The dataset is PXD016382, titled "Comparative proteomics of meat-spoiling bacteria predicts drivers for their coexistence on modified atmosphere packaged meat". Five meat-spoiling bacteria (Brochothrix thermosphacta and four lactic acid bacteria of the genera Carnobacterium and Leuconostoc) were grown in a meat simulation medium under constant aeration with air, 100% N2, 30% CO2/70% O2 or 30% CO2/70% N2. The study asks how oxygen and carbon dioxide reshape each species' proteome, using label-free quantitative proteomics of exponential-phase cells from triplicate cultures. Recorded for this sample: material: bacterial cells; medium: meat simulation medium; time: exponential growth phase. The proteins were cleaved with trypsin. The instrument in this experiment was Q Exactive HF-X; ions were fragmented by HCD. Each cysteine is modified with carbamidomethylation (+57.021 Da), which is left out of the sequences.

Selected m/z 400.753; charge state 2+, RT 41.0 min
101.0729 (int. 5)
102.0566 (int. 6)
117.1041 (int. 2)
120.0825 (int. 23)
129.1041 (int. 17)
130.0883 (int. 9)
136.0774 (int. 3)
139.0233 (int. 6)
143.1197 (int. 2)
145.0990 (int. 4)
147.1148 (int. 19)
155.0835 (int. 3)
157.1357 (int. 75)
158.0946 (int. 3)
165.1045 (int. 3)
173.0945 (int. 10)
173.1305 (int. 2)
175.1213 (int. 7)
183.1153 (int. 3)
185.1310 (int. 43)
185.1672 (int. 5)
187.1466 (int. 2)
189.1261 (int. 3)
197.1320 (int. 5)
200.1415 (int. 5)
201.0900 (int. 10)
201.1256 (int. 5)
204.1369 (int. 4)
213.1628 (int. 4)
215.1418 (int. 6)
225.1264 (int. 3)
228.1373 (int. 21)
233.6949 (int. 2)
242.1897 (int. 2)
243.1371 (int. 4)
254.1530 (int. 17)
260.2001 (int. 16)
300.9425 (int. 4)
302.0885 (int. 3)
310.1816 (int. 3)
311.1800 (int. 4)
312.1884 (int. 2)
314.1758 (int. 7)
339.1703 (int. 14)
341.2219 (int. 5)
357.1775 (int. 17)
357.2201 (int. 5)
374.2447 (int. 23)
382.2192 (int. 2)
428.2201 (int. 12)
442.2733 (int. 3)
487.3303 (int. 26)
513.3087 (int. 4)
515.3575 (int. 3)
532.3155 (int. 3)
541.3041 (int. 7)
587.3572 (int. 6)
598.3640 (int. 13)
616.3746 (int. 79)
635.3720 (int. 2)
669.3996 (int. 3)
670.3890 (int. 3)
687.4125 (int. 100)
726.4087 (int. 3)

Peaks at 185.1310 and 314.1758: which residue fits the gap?
The peaks are 129.0448 apart, matching glutamate (E) with residue mass 129.0426.

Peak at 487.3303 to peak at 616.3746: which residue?
Gap of 129.0443 observed, consistent with residue mass 129.0426 for glutamate (E).

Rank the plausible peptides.
LAEINLK
Reliability: 95%

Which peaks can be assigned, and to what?
147.11 y1, 260.20 y2, 374.24 y3, 487.33 y4, 616.37 y5, 687.41 y6, 185.13 b2, 314.18 b3, 541.30 b5, 129.10 y1-H2O, 130.09 y1-NH3, 242.19 y2-H2O, 357.22 y3-NH3, 598.36 y5-H2O, 669.40 y6-H2O, 670.39 y6-NH3, 157.14 a2, 513.31 a5, 173.09 internal AE-CO, 200.14 internal IN-CO, 201.09 internal AE, 215.14 internal EI-CO, 225.13 internal EI-H2O, 228.14 internal IN, 243.14 internal EI, 341.22 internal INL, 428.22 internal AEIN, 102.06 imm. E